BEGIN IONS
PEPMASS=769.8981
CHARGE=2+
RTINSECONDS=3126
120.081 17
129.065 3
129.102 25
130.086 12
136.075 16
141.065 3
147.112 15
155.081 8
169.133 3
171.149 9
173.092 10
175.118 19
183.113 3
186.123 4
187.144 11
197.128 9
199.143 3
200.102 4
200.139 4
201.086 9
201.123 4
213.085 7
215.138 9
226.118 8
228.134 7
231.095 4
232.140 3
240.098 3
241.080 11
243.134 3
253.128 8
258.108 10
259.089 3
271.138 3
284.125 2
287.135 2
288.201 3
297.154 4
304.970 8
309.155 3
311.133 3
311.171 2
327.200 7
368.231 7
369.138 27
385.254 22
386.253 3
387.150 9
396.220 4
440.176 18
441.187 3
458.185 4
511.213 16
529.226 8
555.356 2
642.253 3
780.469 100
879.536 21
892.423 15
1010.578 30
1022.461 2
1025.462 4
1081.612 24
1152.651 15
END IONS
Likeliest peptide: EEQAAMVPQAVPLR
Estimated probability: 99%
Modified residues: none; Elemental formula: C66H111N19O21S; Calculated mass: 1537.7923 Da; Precursor error: -6.9 ppm; Cleavages seen: 10 of 13; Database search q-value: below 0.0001; Protein's organism: Mus musculus; Neutral mass: 1537.782 Da
Annotated peaks:
169.13: internal VP-CO
175.12: y1
197.13: internal VP
200.10: internal QA
226.12: internal PQ
231.10: a2
240.10: internal EQ-H2O
241.08: b2-H2O
258.11: internal EQ
259.09: b2
271.14: internal QAA
288.20: y2
297.15: internal PQA
368.23: y3-NH3
369.14: b3-H2O
385.25: y3
387.15: b3
396.22: internal VPQA
440.18: b4-H2O
458.19: b4
511.21: b5-H2O
529.23: b5
555.36: y5
642.25: b6-H2O
780.47: y7
879.54: y8
1010.58: y9
1081.61: y10
1152.65: y11

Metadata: The sample comes from Mus musculus. Recorded for this sample: material: male germ cells; fraction: fraction 1. The proteins underwent trypsin digestion. Measured on Q Exactive HF (HCD).